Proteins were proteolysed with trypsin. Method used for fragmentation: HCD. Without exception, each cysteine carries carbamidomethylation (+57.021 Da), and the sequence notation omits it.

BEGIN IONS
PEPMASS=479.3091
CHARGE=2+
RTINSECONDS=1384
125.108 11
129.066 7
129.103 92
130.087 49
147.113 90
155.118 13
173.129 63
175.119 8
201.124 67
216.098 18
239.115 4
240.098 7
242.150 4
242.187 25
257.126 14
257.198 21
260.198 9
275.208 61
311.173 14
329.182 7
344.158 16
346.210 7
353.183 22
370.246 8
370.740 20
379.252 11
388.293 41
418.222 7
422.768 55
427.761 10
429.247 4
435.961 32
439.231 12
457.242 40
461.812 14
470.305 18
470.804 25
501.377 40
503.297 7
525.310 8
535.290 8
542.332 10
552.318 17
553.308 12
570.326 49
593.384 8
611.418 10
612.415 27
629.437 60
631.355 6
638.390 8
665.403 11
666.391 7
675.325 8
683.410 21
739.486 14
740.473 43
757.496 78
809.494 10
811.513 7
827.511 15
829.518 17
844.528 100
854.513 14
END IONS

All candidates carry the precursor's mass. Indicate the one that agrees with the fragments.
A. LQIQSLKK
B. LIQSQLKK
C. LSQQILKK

Answer: C, LSQQILKK. Matched b and y ions by option: 9 for A, 8 for B and 15 for C.

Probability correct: 0.99
Interpreted peaks:
| m/z | ion |
|---|---|
| 147.11 | y1 |
| 275.21 | y2 |
| 388.29 | y3 |
| 501.38 | y4 |
| 629.44 | y5 |
| 757.50 | y6 |
| 379.25 | y6^2 |
| 844.53 | y7 |
| 422.77 | y7^2 |
| 201.12 | b2 |
| 329.18 | b3 |
| 457.24 | b4 |
| 570.33 | b5 |
| 683.41 | b6 |
| 811.51 | b7 |
| 129.10 | y1-18 |
| 130.09 | y1-17 |
| 257.20 | y2-18 |
| 612.42 | y5-17 |
| 740.47 | y6-17 |
| 370.74 | y6-17^2 |
| 311.17 | b3-18 |
| 439.23 | b4-18 |
| 552.32 | b5-18 |
| 665.40 | b6-18 |
| 173.13 | a2 |
| 429.25 | a4 |
| 542.33 | a5 |
| 470.31 | precursor-18^2 |
| 216.10 | internal SQ |
| 242.15 | internal QI |
| 242.19 | internal LK |
| 257.13 | internal QQ |
| 344.16 | internal SQQ |